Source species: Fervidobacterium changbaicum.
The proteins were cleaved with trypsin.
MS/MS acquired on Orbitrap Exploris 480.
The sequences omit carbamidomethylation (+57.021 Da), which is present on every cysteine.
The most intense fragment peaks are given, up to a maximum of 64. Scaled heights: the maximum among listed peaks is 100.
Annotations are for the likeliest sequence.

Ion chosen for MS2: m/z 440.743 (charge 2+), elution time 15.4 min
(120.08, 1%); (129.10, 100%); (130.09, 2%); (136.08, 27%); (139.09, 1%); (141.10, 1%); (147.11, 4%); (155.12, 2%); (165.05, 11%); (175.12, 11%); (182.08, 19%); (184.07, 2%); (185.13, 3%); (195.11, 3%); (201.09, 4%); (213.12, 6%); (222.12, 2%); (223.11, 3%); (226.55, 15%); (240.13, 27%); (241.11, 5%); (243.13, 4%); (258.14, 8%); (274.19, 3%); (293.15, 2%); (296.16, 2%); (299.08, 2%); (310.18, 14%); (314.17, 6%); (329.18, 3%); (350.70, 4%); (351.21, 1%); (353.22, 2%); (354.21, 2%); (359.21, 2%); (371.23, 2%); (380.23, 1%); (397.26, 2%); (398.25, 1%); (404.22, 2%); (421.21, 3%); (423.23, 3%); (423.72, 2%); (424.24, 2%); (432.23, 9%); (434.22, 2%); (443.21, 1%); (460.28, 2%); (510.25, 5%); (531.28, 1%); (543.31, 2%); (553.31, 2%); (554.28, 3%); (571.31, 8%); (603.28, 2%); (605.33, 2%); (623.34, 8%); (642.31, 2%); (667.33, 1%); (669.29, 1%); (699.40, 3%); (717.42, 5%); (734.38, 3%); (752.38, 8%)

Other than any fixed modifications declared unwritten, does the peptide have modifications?
None to report.

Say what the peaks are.
imm F 120.08
y1-18 129.10
y1-17 130.09
y1 147.11
b2-18 240.13
b2-17 241.11
b2 258.14
b3-18 353.22
b3-17 354.21
b3 371.23
p-17(2+) 432.23
y4 510.25
b5 605.33
y5 623.34
b6 734.38
y6 752.38

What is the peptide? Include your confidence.
KELFSEK (98%)

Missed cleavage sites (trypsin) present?
1, after K1.

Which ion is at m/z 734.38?
That peak, m/z 734.38, is b6: the first 6 residues (KELFSE), charge 1+.

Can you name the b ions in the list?
b2, b3, b5 and b6.